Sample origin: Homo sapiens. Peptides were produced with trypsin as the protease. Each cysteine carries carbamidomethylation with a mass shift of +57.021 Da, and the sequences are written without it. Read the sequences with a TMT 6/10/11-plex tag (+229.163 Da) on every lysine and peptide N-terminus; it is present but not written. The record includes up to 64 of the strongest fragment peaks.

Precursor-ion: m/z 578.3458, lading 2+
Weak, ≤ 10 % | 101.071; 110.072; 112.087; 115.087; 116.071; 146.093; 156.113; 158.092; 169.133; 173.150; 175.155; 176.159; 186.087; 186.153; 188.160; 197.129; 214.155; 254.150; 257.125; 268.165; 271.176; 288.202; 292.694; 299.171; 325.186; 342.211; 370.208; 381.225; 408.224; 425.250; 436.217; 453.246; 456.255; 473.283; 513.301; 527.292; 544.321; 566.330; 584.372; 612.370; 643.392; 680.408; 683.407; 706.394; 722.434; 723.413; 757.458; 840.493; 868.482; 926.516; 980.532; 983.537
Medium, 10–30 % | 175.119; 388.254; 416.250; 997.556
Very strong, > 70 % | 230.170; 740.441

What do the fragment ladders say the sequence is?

The precursor at m/z 578.3458, charge 2+, has a neutral mass of 1154.677 Da.

y-ion ladder, read starting at the C-terminus, from H2O plus a proton (19.018):
y1 175.119: +156.101 = R
y2 288.202: +113.083 = L/I
y4 473.283: +185.081 = a gap that could be A + N, or G + Q
y5 544.321: +71.038 = A
y6 643.392: +99.071 = V
Between the last y ion and the whole peptide (MH+): 512.29 = a gap that could be P + W, after taking off the terminal +229.16

For the b series, read from the N-terminus and start from a proton (1.007):
b1 416.250: +415.243 = W with the terminal +229.16
b2 513.301: +97.051 = P
b3 612.370: +99.069 = V
b4 683.407: +71.037 = A
b6 868.482: +185.075 = a gap that could be A + N, or G + Q
Last b -> MH+ - H2O (whole peptide): 269.19 = a gap that could be L/I + R

These steps get as far as WPVA[185.075]LR, leaving the gaps open. L = Leu or Ile.

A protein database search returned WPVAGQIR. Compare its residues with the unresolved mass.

GQ accounts for the 185.075 gap (calc. 185.080).
The whole peptide comes to 1154.676 Da, against 1154.677 measured.

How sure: confident, 99%
Interpreted peaks: 230.170 tag ion, 416.250 b1, 388.254 a1, 175.119 y1, 723.413 y7-NH3, 169.133 internal PV-CO, 612.370 b3, 158.092 y1-NH3, 197.129 internal PV, 453.246 internal PVAGQ, 868.482 b6, 271.176 y2-NH3, 257.125 internal AGQ, 683.407 b4, 544.321 y5, 101.071 immonium Q, 325.186 internal PVAG, 268.165 internal PVA, 186.087 internal GQ, 643.392 y6, 566.330 internal PVAGQI, 840.493 a6, 527.292 y5-NH3, 473.283 y4, 456.255 y4-NH3, 288.202 y2, 112.087 immonium R-NH3, 370.208 internal AGQI, 584.372 a3, 513.301 b2, 299.171 internal GQI